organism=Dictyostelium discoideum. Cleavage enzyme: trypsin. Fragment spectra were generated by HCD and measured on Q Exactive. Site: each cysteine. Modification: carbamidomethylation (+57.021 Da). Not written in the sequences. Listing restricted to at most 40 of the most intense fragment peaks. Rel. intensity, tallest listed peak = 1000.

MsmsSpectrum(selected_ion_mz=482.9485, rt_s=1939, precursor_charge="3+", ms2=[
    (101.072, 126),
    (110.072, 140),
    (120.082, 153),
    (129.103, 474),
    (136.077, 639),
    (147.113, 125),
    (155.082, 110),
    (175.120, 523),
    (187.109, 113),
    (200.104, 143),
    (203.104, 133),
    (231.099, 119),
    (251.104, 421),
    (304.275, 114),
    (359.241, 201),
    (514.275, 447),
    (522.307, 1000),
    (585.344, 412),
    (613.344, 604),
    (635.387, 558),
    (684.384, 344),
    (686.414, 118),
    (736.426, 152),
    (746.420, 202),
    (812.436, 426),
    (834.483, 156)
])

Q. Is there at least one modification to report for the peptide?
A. No modification to report.

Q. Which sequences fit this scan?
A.
1. VRGGGSVAQIYAIR | very strong

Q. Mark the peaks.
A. {"y1": 175.120, "y3": 359.241, "y4": 522.307, "y5": 635.387, "y7": 834.483, "b6": 514.275, "b7": 613.344, "b8": 684.384, "b9": 812.436, "y6-NH3": 746.420, "int(SV)": 187.109, "int(AQ)": 200.104, "imm Q": 101.072, "imm Y": 136.077}

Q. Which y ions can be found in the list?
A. y1, y3, y4, y5 and y7.

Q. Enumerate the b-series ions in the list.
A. b6, b7, b8 and b9.